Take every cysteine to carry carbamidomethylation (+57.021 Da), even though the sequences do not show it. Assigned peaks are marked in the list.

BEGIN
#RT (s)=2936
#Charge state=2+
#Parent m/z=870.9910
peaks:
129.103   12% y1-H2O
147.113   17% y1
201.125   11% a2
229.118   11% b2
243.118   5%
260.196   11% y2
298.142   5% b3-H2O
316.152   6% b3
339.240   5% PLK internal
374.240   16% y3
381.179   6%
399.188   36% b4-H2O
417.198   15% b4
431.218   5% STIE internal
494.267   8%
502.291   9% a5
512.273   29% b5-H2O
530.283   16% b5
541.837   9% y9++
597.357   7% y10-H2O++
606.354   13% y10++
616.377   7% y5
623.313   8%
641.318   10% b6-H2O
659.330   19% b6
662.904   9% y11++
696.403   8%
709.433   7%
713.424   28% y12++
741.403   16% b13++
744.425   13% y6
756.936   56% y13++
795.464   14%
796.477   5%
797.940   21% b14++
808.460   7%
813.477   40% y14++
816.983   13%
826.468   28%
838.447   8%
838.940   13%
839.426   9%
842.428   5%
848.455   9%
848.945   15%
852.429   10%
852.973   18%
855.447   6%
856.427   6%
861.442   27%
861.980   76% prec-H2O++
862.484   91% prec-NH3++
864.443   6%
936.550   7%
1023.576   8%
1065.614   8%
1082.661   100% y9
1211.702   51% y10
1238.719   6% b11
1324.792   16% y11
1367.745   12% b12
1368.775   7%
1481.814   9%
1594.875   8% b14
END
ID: DLSTIEPLKQLENLK - 0.99
Monoisotopic mass: 1739.9669 Da
Matched intensity: 74%
Observed mass: 1739.967 Da

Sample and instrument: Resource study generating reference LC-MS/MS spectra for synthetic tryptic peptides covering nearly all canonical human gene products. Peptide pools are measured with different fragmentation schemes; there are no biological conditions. Experimental condition: run type: standard. The method of fragmentation was HCD. No biological sample was used; the peptides were synthesised.